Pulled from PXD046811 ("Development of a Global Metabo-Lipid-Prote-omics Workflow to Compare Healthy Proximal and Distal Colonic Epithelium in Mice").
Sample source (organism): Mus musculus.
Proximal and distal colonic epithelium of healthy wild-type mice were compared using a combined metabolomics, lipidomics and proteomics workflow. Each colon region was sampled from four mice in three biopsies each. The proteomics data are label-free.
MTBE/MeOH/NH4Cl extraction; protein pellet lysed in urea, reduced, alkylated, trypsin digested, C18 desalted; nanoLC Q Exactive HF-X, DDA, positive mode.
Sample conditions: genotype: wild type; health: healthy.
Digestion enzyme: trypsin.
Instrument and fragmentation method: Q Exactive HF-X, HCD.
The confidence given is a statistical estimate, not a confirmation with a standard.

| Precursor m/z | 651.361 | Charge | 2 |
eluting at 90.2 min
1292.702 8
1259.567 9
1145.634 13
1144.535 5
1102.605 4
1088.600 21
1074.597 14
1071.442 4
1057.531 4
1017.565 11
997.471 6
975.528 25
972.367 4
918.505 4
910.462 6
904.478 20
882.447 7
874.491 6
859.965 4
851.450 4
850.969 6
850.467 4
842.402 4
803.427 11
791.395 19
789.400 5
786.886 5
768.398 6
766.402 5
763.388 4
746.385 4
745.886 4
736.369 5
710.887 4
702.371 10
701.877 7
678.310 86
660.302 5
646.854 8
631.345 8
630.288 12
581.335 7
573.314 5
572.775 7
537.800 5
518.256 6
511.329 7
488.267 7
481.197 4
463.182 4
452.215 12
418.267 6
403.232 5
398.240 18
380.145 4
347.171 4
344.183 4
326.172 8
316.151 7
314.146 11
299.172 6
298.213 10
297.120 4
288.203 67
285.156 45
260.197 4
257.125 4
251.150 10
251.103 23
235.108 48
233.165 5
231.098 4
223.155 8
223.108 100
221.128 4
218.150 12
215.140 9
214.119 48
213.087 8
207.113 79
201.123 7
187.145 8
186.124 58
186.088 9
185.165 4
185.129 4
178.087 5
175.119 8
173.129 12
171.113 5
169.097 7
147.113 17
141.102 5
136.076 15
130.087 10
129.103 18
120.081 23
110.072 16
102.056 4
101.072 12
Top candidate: NVAILIPESW[+31.9898]K 90%
Modified residues: dioxidation on W10; Calculated mass: 1300.7027 Da; Intensity explained: 32%; Cleavages seen: 7 of 10; From protein: Calcium-activated chloride channel regulator 1 (Clca1, Q9D7Z6); Species: Mus musculus; Observed mass: 1300.707 Da
Annotation: 102.06 is imm E; 129.10 is y_1-H2O; 130.09 is y_1-NH3; 147.11 is y_1; 186.12 is a_2; 214.12 is b_2; 285.16 is b_3; 298.21 is int. AIL; 347.17 is y_2-H2O; 398.24 is b_4; 452.22 is y_3; 511.33 is b_5; 660.30 is y_5-H2O; 678.31 is y_5; 791.40 is y_6; 904.48 is y_7; 1017.57 is y_8; 1088.60 is y_9